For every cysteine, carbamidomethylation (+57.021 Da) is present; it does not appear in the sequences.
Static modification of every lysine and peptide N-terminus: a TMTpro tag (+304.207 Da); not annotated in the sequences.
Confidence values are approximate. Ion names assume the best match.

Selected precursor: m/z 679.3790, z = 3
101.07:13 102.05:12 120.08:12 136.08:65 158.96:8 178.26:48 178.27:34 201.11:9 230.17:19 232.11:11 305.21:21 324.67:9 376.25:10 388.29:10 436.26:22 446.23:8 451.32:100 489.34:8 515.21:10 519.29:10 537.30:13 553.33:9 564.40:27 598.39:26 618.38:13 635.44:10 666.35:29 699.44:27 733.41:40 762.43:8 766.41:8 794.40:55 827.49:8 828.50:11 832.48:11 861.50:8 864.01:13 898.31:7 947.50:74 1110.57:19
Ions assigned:
* 451.32 = y1 +K
* 598.39 = y2 +F
* 699.44 = y3 +T
* 827.49 = y4 +Q
* 376.25 = b1 +A
* 489.34 = b2 +L
* 618.38 = b3 +E
* 733.41 = b4 +D
* 832.48 = b5 +V
* 947.50 = b6 +D
* 1110.57 = b7 +Y
* 101.07 = immonium Q
* 102.05 = immonium E
* 120.08 = immonium F
* 136.08 = immonium Y
* 305.21 = whole tag
What it could be: {"ALEDVDYVQTFK": 0.99}
Molecular formula: C81[13C]14H148N16[15N]4O28 | Theoretical neutral mass: 2035.1123 Da | Error: +1.4 ppm | Cleavages seen: 11 of 11 | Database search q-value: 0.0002 | Measured neutral mass: 2035.115 Da | Order not fixed by the main ion series: none

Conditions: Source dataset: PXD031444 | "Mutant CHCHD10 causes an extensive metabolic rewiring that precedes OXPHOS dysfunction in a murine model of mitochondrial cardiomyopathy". The analysed material came from Mus musculus. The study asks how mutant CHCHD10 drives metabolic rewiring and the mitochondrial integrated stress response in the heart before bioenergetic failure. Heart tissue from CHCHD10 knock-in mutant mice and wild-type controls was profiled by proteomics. Sample details: material: heart. Digestion protease: trypsin. Acquisition: HCD on Orbitrap Fusion Lumos.